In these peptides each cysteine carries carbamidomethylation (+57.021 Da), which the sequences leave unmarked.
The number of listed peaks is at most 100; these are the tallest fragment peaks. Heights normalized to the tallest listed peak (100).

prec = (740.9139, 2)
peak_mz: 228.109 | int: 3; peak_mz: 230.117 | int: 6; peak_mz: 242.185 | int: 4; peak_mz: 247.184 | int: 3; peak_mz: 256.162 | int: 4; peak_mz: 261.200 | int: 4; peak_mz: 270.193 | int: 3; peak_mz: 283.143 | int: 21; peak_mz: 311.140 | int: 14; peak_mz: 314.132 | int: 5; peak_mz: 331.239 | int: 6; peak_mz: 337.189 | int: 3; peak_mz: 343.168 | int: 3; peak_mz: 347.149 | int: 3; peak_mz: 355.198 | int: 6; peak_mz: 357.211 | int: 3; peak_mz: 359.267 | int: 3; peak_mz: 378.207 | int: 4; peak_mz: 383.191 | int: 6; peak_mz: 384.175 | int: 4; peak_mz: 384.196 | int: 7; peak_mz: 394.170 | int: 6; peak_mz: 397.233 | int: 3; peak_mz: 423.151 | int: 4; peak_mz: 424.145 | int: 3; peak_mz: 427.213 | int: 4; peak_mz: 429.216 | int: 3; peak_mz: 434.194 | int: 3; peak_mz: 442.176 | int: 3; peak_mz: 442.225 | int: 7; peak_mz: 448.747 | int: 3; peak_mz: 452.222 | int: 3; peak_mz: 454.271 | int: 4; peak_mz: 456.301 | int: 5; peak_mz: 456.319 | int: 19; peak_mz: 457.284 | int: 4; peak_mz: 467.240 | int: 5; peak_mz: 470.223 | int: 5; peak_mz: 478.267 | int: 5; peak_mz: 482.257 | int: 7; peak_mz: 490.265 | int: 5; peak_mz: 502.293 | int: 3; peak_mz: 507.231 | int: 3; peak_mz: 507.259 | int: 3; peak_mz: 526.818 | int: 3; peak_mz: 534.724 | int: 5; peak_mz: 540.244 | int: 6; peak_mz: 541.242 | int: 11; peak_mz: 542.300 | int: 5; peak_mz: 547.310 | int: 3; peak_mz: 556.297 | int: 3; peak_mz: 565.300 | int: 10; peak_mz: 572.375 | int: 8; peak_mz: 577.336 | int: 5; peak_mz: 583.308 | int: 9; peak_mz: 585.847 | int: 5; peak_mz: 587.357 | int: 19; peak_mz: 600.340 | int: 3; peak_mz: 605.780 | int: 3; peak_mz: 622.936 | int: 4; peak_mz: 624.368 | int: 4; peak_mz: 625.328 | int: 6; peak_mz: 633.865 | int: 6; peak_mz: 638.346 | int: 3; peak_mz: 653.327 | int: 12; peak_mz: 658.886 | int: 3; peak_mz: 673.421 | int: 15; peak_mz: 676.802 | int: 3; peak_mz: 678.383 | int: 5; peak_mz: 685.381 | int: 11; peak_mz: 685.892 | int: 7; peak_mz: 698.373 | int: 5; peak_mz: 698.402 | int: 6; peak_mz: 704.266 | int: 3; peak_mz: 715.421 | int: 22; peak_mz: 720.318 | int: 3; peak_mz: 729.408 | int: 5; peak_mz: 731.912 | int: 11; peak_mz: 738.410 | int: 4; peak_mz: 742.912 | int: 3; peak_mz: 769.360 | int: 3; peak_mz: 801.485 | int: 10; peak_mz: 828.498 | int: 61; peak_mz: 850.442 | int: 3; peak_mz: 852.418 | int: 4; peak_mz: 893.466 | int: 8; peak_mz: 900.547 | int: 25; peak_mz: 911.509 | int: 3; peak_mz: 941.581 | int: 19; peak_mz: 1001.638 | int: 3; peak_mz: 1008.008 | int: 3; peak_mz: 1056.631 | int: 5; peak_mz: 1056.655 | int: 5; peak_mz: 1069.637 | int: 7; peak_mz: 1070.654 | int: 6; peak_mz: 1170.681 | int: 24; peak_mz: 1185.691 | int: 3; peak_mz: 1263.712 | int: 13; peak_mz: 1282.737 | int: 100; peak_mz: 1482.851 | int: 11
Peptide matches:
- FYTQILQMPLVK (prob. 0.99)
Elemental formula: C71H113N15O17S
Calculated monoisotopic mass: 1479.8160 Da
Protein match: Lactoylglutathione lyase (CCNA_03193, A0A0H3CE72)
Location: 40-51
Precursor neutral mass: 1479.813 Da
Order not fixed by the main ion series: F1-Y2, L10-K12
Assignments:
- 359.267: y3+ +LVK
- 456.319: y4+ +P
- 587.357: y5+ +M
- 715.421: y6+ +Q
- 828.498: y7+ +L
- 941.581: y8+ +I
- 1069.637: y9+ +Q
- 1170.681: y10+ +T
- 585.847: y10++
- 311.140: b2+ +FY
- 540.244: b4+ +TQ
- 653.327: b5+ +I
- 526.818: y9-NH3++
- 577.336: y10-NH3++
- 394.170: b3-H2O+
- 283.143: a2+
- 384.196: a3+
- 625.328: a5+
- 731.912: precursor-H2O++

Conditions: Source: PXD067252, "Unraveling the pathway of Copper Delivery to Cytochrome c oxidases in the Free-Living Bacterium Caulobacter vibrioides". The sample was taken from Caulobacter vibrioides NA1000. Conditions of this sample: strain: NA1000; material: whole cells. Protein digestion was performed with trypsin. Spectra were acquired on timsTOF Pro.